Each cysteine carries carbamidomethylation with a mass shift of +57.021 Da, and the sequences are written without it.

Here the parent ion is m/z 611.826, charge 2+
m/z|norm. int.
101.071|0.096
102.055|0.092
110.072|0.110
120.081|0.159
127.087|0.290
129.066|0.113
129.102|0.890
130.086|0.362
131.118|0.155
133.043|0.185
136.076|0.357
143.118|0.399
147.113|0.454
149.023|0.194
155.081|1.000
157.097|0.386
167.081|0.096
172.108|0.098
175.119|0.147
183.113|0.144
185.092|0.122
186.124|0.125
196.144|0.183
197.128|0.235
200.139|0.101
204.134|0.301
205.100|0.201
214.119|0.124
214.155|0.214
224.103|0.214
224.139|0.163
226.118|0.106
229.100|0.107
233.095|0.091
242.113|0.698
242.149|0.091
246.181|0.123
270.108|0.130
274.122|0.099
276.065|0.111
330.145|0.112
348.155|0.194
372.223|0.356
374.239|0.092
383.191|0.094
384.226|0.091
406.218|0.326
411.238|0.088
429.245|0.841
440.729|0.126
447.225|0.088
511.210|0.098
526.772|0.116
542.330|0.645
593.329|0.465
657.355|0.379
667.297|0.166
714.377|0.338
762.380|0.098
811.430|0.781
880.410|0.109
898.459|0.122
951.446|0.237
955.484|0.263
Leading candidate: GLPGSPGN(+0.98)IGPAGK (confidence 99%)
Chemical formula: C53H87N15O18 | Theoretical neutral mass: 1221.6354 Da | Explained intensity: 53% | Source protein: Collagen alpha-2(I) chain (COL1A2, P08123) | Protein positions: 451-464 | Taxon: Homo sapiens | Residues the ladder does not order: G1-L2, P11-A12
Peak labels: y1-18 129.102; y5 429.245; y9 811.430; PGS internal 242.113; y6 542.330; y1 147.113; a2 143.118; y7 657.355; y1-17 130.086; y4 372.223; y8 714.377; y9^2 406.218; y2 204.134; y11 955.484; PGS-18 internal 224.103; PGN(+0.98) internal 270.108; y10-18^2 440.729; y2-18 186.124; y10 898.459; y12^2 526.772; GPA internal 226.118; PGSPGN(+0.98) internal 511.210; PGN(+0.98)I internal 383.191

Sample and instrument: Sample source (organism): Homo sapiens. The sample: strain: normal human dermal fibroblasts (primary); material: cell culture supernatant (secreted proteins); treatment: untreated control; method: label-free DDA, Q Exactive. Proteolytic enzyme: trypsin. MS2 fragmentation method: HCD.